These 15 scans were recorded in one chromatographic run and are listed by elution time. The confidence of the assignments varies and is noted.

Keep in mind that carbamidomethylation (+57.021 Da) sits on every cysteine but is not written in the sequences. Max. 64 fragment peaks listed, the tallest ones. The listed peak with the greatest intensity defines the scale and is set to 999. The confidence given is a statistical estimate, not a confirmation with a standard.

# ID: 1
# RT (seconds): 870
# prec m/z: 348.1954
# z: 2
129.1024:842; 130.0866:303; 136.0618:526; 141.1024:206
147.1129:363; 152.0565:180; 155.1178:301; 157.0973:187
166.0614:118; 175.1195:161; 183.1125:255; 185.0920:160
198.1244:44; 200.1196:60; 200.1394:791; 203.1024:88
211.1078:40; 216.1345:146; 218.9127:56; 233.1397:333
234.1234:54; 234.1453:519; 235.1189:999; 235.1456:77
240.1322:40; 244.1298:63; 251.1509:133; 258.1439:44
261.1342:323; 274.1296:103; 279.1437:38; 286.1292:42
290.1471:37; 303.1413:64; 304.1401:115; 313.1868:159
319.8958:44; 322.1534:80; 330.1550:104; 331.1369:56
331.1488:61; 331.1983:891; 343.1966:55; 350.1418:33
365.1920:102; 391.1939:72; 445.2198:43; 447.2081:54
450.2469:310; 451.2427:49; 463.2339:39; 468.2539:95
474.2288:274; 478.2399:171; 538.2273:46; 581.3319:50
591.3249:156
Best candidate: unassigned

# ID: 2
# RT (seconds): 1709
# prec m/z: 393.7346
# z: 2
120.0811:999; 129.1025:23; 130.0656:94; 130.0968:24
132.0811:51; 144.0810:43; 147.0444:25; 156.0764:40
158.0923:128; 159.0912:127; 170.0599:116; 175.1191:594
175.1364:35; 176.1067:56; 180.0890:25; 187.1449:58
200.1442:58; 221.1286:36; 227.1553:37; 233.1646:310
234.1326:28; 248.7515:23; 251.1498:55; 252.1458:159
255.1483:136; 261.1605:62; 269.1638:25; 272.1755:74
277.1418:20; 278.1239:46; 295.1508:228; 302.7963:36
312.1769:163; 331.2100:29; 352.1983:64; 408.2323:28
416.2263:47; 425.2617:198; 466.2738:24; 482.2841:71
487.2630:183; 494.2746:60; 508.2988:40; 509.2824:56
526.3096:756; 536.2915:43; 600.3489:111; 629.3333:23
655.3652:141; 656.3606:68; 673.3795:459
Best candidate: no confident match

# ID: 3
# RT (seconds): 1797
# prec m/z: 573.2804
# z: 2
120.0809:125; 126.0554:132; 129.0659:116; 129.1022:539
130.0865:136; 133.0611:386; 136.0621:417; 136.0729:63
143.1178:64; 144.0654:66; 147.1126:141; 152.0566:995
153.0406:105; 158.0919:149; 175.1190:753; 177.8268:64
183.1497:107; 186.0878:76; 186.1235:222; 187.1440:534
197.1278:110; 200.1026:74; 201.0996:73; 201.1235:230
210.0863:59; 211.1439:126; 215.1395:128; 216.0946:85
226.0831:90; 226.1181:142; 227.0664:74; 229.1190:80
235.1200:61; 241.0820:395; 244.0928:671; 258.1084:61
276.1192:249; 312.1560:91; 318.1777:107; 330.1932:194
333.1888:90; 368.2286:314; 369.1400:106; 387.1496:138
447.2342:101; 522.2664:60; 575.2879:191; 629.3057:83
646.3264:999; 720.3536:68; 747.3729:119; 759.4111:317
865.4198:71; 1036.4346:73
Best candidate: no reliable match

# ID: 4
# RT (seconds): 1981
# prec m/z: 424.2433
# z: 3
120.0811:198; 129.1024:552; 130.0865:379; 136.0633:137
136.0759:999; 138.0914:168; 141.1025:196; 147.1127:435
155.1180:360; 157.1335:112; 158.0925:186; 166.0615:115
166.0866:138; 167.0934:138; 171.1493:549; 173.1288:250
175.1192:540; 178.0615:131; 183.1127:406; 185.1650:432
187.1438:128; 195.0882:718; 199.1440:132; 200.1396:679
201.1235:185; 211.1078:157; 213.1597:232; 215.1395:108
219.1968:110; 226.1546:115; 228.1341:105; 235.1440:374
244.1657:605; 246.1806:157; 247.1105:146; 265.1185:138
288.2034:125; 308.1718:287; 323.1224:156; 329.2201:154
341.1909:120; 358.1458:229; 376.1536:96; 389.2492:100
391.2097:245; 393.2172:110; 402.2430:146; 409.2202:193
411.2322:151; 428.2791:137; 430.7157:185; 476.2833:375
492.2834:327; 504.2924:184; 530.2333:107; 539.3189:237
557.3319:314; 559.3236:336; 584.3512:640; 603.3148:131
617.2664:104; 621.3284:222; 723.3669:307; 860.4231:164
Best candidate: VVIVHGYTASPK (90%)
PTMs: none; Precursor error: -0.0 ppm; Intensity explained: 27%; Cleavages seen: 5 of 11; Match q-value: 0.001; From protein: Serine hydrolase family protein (PMI0814, B4ET83)
Matched peaks:
m/z 129.1024: y1-H2O
m/z 130.0865: y1-NH3
m/z 136.0759: imm(Y)
m/z 147.1127: y1
m/z 171.1493: a2
m/z 199.1440: b2
m/z 226.1546: y2-H2O
m/z 244.1657: y2
m/z 430.7157: y8++
m/z 723.3669: y7
m/z 860.4231: y8

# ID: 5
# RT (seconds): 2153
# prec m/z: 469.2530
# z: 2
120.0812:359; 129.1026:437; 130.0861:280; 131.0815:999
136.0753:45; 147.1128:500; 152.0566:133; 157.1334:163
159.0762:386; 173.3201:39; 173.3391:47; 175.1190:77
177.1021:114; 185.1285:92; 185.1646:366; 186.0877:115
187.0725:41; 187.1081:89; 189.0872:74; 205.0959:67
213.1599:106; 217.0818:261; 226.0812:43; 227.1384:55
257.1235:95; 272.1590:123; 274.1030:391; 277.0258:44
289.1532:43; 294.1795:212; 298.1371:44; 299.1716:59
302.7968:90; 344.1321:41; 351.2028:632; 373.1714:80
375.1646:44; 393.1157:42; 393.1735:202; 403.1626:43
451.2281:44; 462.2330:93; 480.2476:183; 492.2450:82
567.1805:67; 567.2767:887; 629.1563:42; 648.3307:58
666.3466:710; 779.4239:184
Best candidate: none found

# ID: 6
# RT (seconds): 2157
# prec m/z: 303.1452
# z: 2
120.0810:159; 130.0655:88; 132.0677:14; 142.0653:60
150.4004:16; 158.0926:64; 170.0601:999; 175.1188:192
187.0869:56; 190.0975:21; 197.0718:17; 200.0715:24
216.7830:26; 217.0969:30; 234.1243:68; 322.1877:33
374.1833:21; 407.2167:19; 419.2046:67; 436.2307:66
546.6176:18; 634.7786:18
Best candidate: no peptide assigned

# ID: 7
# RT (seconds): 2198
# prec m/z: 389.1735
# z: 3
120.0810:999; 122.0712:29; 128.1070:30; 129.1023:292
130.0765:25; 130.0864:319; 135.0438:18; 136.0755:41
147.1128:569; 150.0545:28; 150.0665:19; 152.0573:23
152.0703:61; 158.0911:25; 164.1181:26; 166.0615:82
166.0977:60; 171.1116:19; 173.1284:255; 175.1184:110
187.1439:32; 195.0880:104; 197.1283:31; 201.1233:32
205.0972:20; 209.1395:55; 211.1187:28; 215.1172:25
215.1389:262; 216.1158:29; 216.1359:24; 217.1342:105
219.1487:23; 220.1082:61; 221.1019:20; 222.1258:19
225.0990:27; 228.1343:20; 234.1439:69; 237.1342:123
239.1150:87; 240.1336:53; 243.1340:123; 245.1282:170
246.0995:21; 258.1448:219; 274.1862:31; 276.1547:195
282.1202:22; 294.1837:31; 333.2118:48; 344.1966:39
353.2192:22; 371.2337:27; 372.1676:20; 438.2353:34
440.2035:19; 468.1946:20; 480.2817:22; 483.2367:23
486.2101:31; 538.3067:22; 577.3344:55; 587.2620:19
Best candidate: no confident match

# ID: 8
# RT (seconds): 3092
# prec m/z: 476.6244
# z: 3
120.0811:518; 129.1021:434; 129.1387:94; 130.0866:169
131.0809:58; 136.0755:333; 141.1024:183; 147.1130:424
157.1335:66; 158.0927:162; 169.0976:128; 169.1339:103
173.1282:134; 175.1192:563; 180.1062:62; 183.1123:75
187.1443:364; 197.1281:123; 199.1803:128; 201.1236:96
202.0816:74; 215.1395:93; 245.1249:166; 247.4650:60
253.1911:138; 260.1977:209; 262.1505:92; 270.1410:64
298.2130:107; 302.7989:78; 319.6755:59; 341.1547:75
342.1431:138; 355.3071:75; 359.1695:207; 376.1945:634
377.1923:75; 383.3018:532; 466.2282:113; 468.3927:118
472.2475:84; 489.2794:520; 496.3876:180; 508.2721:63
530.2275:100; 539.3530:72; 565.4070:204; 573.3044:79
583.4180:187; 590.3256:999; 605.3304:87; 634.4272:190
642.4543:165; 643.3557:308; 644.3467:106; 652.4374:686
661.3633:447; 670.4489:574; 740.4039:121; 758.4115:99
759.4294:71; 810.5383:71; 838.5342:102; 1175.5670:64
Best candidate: unidentified

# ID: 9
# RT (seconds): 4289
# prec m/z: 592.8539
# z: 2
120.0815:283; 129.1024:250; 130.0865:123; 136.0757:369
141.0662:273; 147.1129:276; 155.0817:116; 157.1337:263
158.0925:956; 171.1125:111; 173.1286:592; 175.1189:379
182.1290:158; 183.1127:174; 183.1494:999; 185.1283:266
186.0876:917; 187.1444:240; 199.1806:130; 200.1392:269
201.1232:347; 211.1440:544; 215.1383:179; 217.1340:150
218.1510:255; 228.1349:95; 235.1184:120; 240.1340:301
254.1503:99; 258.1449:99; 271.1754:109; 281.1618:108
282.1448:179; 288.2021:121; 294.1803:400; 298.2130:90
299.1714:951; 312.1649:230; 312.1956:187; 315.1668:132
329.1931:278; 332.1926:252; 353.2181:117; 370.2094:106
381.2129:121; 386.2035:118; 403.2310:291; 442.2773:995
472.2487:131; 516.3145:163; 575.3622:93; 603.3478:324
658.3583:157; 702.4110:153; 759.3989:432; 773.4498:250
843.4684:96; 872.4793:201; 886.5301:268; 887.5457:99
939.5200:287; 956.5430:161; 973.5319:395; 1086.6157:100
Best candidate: GLQIALDQAKK (75%); alternatively another sequence or form (25%)
Matched peaks:
m/z 129.1024: y1-H2O
m/z 130.0865: y1-NH3
m/z 147.1129: y1
m/z 171.1125: b2
m/z 271.1754: a3
m/z 281.1618: b3-H2O
m/z 282.1448: b3-NH3
m/z 299.1714: b3
m/z 702.4110: y6
m/z 773.4498: y7
m/z 886.5301: y8

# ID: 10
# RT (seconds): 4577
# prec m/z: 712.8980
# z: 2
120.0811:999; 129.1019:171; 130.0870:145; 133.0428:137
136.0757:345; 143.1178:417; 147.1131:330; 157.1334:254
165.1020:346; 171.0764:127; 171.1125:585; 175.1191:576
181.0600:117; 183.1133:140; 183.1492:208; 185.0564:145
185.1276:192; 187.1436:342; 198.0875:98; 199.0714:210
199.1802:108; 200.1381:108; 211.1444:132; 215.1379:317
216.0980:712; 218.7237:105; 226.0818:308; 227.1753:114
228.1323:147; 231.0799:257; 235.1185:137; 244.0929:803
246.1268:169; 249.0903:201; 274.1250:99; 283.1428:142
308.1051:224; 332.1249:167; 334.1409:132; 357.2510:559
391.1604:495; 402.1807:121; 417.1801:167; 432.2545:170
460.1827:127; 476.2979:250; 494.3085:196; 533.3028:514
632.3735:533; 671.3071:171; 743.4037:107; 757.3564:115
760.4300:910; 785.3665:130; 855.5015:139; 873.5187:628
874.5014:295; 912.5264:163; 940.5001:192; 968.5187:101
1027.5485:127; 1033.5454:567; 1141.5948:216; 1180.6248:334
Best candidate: no confident match
A peptide near this m/z would explain some peaks: NEFCIQVTGTVR [z=2] - y1 175.1191, b2 244.0929, b3 391.1604, y4 432.2545, y5 533.3028, y6 632.3735, y7 760.4300, y8 873.5187, y9 1033.5454

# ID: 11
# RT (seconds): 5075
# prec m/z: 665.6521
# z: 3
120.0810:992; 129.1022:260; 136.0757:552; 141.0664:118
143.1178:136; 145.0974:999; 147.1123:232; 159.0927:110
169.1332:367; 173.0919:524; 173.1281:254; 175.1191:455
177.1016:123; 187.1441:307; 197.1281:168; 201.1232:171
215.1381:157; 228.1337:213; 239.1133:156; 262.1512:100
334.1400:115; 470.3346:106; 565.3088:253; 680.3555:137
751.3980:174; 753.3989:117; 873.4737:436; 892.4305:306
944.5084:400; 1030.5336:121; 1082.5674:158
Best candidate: TAEGFFCTHAGIEQAISR (80%); alternatively another sequence or form (20%)
Matched peaks:
m/z 120.0810: imm(F)
m/z 145.0974: a2
m/z 173.0919: b2
m/z 173.1281: int. IS-CO
m/z 175.1191: y1
m/z 201.1232: int. IS
m/z 239.1133: int. TH
m/z 262.1512: y2
m/z 334.1400: int. EGF
m/z 873.4737: y8
m/z 944.5084: y9

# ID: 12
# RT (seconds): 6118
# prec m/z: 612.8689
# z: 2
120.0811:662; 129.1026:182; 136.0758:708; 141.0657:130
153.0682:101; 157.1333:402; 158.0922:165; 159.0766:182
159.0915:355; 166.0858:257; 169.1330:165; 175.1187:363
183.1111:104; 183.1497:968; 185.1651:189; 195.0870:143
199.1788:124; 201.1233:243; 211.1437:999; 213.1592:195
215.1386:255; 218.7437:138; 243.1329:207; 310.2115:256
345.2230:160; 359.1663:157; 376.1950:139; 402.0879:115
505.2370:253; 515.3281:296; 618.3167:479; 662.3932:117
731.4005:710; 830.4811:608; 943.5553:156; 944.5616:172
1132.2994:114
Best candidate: LPALQRSVDIL (50%); alternatively another sequence or form (50%)
Matched peaks:
m/z 183.1497: a2
m/z 211.1437: b2
m/z 662.3932: b6-NH3
m/z 830.4811: y7
m/z 943.5553: y8
m/z 944.5616: y8 iso1

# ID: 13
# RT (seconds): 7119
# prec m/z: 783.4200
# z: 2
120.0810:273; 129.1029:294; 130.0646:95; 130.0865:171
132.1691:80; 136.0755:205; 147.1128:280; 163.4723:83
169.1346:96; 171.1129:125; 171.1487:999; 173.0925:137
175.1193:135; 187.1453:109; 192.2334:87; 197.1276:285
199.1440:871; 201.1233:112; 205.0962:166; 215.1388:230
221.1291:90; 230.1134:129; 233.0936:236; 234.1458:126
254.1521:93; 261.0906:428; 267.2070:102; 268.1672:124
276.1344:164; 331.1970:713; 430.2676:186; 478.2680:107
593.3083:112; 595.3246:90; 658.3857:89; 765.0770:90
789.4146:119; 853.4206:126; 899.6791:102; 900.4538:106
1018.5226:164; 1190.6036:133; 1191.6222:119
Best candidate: no reliable match

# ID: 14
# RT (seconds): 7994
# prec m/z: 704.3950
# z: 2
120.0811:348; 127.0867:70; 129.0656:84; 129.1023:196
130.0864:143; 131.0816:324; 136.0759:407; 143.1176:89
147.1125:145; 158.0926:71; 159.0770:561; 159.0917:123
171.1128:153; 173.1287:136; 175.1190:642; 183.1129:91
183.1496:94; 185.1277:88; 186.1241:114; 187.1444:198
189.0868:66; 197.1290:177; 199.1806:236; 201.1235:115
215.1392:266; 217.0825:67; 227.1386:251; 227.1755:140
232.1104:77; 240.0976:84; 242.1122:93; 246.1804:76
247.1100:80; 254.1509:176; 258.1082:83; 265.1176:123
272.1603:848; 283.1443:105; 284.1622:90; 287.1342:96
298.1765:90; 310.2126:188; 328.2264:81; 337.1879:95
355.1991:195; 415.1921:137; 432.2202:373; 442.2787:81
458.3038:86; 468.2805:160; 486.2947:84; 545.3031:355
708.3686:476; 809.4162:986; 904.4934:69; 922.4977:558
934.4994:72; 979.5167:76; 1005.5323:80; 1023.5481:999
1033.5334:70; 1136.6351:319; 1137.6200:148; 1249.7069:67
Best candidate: none found

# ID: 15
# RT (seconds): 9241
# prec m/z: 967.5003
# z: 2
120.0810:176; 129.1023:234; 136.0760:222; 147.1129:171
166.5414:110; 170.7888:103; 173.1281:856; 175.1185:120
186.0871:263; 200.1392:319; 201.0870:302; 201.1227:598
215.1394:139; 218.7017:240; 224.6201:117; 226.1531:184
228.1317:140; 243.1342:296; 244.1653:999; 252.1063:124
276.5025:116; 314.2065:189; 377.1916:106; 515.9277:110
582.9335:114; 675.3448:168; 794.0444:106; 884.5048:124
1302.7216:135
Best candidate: SIIESNCVFEDVIAIPK (90%)
PTMs: only the fixed ones; Precursor error: -0.3 ppm; Intensity explained: 58%; Cleavages seen: 5 of 16; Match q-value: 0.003; From protein: site-specific DNA-methyltransferase (adenine-specific) (PMI3142, B4F0V5)
Matched peaks:
m/z 120.0810: imm(F)
m/z 129.1023: y1-H2O
m/z 147.1129: y1
m/z 173.1281: a2
m/z 201.1227: b2
m/z 215.1394: int. IE-CO
m/z 226.1531: y2-H2O
m/z 243.1342: int. IE
m/z 244.1653: y2
m/z 314.2065: b3
m/z 884.5048: y8

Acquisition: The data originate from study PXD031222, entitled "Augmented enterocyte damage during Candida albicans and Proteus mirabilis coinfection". Organisms in this study: Candida albicans and Proteus mirabilis HI4320. Recorded for this sample: strain: HI4320; medium: KBM cell culture medium; treatment: none (unconditioned medium); time: 5 h. The proteins had been digested by trypsin. Instrument for these spectra: Q Exactive HF.